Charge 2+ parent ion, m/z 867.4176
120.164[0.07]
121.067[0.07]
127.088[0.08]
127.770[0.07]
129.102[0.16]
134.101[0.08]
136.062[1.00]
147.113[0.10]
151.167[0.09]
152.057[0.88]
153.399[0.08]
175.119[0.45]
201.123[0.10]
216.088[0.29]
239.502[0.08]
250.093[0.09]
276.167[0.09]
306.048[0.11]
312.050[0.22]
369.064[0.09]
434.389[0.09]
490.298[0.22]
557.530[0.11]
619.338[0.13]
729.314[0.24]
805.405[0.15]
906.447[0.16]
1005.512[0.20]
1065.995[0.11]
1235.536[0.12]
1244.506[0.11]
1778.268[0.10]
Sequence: VENRDDVTGEELTTR [high]
Formula: C69H116N22O30
Theoretical neutral mass: 1732.8228 Da
Bonds covered: 7 of 14
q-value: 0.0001
Species: Proteus mirabilis
Residues whose order the peaks leave open: V1-D6, G9-E10, L12-T13
Interpreted peaks: y1 at 175.119, a2 at 201.123, y2 at 276.167, y4 at 490.298, y5 at 619.338, b6 at 729.314, y7 at 805.405, y8 at 906.447, y9 at 1005.512

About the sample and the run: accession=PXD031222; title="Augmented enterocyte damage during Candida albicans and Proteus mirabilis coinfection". Species listed for the study: Candida albicans and Proteus mirabilis HI4320. Sample details: strain: HI4320; medium: KBM cell culture medium; treatment: none (unconditioned medium); time: 5 h. The protease here was trypsin. MS/MS acquired on Q Exactive HF.